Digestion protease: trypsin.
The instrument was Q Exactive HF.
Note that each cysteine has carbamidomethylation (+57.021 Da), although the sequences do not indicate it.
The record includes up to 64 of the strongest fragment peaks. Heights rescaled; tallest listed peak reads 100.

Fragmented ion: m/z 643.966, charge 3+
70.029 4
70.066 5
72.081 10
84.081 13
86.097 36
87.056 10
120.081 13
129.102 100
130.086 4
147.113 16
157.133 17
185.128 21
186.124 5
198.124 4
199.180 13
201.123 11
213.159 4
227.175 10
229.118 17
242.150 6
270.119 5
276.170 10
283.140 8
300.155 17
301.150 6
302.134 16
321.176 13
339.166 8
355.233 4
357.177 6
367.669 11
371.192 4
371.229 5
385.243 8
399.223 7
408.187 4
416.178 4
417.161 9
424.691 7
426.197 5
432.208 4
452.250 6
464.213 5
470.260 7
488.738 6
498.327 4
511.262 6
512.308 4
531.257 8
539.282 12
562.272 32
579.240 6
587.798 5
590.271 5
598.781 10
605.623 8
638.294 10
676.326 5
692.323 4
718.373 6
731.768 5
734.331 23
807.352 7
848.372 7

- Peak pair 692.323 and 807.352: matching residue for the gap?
  Subtraction gives 115.029, which matches the residue mass of aspartate (D) (115.027).

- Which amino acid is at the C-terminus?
  Lysine [K].

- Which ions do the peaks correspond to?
  147.11 y1+ +K; 321.18 y3+ +SS; 734.33 y7+; 367.67 y7++; 848.37 y8+ +N; 424.69 y8++; 488.74 y9++ +K; 562.27 y10++ +F; 676.33 y12++ +LD; 605.62 y16+++; 301.15 b3+ +DGK; 464.21 b4+ +Y; 579.24 b5+ +D; 692.32 b6+ +L; 807.35 b7+ +D; 598.78 b10++ +FKN; 129.10 y1-H2O+; 130.09 y1-NH3+; 416.18 y8-NH3++; 283.14 b3-H2O+; 590.27 b10-NH3++; 638.29 precursor-NH3+++; 70.07 immonium P; 84.08 immonium K-NH3; 86.10 immonium L/I; 87.06 immonium N; 120.08 immonium F

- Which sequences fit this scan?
    DGKYDLDFKNPNSDSSK (0.99)